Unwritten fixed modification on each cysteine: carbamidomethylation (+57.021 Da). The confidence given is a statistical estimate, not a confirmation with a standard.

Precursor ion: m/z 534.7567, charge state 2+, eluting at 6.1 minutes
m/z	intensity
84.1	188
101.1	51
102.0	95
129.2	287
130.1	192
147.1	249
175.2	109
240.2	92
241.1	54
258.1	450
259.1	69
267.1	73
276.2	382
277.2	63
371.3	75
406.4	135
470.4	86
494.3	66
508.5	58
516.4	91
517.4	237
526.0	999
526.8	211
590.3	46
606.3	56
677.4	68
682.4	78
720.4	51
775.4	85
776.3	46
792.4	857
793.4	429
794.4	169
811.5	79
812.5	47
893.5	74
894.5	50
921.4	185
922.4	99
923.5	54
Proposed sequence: SSTSLTSEEK, 0.85 or QESTEYRR, 0.05
The fragments do not clearly separate these candidates.
Mods: none | Theoretical neutral mass: 1067.4982 Da | Precursor error: +0.6 ppm | Intensity explained: 44% | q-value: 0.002 | Species: Homo sapiens | Neutral mass: 1067.499 Da | Order not fixed by the main ion series: T3-K10
Assigned peaks (best match):
ion	m/z
y1-H2O	129.2
a2 or y1	147.1
b2	175.2
b3-H2O	258.1
y2 or b3	276.2
precursor-H2O²⁺	526.0
b8-H2O or y7-H2O	775.4
y7 or b8	793.4

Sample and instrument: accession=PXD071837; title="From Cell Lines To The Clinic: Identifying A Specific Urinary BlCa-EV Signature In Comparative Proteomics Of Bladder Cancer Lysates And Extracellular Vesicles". The specimen is from Homo sapiens. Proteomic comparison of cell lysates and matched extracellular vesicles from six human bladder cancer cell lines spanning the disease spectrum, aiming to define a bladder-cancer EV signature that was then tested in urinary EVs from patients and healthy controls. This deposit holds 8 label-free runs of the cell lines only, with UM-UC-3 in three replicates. Peptides were produced with trypsin as the protease. Spectra were acquired by HCD fragmentation; the instrument was Orbitrap Eclipse. Expect fragment mass errors of up to 0.5 m/z.